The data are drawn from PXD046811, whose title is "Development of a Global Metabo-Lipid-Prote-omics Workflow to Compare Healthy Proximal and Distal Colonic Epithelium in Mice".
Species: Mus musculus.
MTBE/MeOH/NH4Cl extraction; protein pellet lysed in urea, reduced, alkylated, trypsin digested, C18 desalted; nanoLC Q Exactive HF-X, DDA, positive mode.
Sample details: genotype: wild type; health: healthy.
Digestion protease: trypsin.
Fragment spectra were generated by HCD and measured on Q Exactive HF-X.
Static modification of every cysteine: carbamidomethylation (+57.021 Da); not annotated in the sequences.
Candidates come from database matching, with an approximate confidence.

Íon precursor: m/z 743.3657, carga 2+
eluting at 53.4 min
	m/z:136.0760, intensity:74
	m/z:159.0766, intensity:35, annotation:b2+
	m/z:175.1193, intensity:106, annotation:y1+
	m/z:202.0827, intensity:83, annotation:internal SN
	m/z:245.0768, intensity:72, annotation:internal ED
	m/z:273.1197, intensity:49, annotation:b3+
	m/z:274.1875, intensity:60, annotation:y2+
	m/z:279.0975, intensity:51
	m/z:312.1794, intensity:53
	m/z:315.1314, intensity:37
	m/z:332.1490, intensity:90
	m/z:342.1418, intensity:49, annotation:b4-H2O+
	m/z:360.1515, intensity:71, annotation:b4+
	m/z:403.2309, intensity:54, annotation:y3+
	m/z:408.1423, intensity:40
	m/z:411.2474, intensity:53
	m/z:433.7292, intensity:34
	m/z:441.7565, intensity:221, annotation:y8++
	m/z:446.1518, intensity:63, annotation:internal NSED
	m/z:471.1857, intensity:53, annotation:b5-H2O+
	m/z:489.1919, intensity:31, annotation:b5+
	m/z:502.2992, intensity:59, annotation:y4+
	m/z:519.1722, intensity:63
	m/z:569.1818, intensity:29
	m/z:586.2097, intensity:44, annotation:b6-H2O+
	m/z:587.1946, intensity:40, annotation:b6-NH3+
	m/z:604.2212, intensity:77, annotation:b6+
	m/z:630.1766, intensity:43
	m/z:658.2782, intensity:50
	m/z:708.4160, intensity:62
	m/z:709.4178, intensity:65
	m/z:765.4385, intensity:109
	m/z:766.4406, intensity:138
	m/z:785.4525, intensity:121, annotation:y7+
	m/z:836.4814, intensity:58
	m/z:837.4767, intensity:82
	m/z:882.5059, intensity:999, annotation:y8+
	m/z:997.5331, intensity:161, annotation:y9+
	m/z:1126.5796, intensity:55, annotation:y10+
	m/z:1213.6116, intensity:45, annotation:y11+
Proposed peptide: ASNSEDPPSVVEVR
Estimated confidence: 0.99
PTMs: none; Theoretical neutral mass: 1484.7107 Da; Cleavages seen: 10 of 13; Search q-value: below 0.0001; Taxon: Mus musculus; Neutral mass: 1484.717 Da; Order not shown by the fragments: A1-S2, P8-V10